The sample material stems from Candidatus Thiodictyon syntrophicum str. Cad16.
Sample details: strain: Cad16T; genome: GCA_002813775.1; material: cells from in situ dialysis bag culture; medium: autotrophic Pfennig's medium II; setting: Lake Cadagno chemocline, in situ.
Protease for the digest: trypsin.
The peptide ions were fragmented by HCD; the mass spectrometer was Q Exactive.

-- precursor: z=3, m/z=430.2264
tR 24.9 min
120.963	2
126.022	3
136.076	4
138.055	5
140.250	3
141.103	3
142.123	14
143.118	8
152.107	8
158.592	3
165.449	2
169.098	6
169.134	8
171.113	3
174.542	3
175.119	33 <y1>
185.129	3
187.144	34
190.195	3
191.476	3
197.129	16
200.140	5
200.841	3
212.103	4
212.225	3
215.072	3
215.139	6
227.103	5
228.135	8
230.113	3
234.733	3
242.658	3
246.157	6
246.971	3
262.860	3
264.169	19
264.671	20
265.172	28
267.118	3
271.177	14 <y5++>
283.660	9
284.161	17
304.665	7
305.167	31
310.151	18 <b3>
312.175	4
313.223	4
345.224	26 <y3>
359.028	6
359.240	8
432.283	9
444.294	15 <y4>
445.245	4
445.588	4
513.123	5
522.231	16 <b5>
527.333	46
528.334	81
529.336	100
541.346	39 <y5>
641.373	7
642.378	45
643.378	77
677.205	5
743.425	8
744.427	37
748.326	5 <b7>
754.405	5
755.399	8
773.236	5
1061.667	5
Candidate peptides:
1. TAHPDPEPVGLR [confident, 99%]
Modifications: none
Formula: C56H89N17O18
Calculated mass: 1287.6571 Da
Precursor mass error: +0.2 ppm
Share of listed intensity explained: 17%
Bonds covered: 6 of 11
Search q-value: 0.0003
Protein match: Cytoskeleton protein RodZ-like C-terminal domain-containing protein (THSYN_07560, A0A2K8U5G2)
Location: 91-102
Taxon: Candidatus Thiodictyon
Measured neutral mass: 1287.657 Da